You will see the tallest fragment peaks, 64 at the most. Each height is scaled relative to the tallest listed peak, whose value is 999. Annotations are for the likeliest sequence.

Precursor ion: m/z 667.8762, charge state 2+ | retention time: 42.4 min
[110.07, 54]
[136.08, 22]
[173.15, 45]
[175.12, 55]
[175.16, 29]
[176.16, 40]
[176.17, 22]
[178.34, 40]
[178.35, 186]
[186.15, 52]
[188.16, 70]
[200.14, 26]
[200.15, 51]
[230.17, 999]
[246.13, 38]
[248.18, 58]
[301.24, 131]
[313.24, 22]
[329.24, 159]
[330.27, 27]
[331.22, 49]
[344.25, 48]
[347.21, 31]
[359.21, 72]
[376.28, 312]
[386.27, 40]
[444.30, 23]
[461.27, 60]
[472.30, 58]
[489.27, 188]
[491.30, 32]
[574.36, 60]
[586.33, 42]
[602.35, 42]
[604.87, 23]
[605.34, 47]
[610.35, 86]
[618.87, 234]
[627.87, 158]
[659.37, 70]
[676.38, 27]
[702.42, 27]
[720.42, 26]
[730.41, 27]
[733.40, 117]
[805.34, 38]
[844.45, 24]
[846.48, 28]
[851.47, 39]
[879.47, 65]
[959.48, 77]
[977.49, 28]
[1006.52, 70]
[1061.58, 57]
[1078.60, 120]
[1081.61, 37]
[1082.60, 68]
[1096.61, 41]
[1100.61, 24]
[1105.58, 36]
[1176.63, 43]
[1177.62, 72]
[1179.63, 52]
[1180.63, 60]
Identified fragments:
376.28 y1
491.30 y2
605.34 y3
676.38 y4
733.40 y5
846.48 y6
1006.52 y7
329.24 b1
489.27 b2
602.35 b3
659.37 b4
730.41 b5
844.45 b6
959.48 b7
301.24 a1
461.27 a2
574.36 a3
702.42 a5
230.17 tag ion
Rank 1: [TMT6plex]-VC[Carbamidomethyl]IGANDK[TMT6plex], 99%
PTMs: a TMT 6/10/11-plex tag on the N-terminus, carbamidomethylation on C2 and a TMT 6/10/11-plex tag on K8
Calculated monoisotopic mass: 1333.7430 Da
Precursor error: -3.8 ppm
Matched intensity: 50%
Bond coverage: 7 of 7

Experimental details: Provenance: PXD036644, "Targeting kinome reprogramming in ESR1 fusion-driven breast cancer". Species listed for the study: Homo sapiens and Mus musculus. The sample: material: patient-derived xenograft tumor; clinical group: ER-positive breast cancer; fraction: 04. The sample was digested using trypsin. Measured on LTQ Orbitrap (HCD).